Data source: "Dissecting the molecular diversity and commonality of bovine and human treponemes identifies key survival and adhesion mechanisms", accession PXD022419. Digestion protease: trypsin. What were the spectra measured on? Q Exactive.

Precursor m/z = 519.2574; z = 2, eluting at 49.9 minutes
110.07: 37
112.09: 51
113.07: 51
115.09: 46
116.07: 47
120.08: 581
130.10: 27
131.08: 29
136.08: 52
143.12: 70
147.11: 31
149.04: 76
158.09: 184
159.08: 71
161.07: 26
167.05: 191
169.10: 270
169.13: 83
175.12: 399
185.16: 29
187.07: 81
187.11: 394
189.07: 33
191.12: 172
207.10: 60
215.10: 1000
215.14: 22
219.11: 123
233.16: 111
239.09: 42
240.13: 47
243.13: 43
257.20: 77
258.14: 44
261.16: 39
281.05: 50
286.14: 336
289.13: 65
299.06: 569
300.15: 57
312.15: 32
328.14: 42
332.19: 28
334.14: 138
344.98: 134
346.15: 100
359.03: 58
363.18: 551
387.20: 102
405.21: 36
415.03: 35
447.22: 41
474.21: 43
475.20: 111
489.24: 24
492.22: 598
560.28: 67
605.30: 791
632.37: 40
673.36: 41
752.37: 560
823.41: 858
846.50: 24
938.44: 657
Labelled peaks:
y1 +R 175.12
y3 +GM 363.18
y4 +E 492.22
y5 +I 605.30
y6 +F 752.37
y7 +A 823.41
y8 +D 938.44
b2 +VD 215.10
b3 +A 286.14
y1-NH3 158.09
y2-NH3 289.13
y3-NH3 346.15
y4-H2O 474.21
y4-NH3 475.20
a2 187.11
a3 258.14
internal DA-CO 159.08
internal GM-CO 161.07
internal DA 187.07
internal GM 189.07
internal AF-CO 191.12
internal IE-CO 215.14
internal AF 219.11
internal FI-CO 233.16
internal IE 243.13
internal FI 261.16
internal IEG 300.15
internal AFI 332.19
internal DAF 334.14
imm R-NH3 112.09
imm F 120.08
Hits:
#1 VDAFIEGMR, secure, 99%
Modifications: none | Precursor mass error: -0.9 ppm | Intensity explained: 76% | Protein match: 4Fe-4S ferredoxin-type domain-containing protein (HMPREF9195_02062, A0AA87TFS3) | Location: 162-170 | Neutral mass: 1036.500 Da | Residues whose order the peaks leave open: G7-M8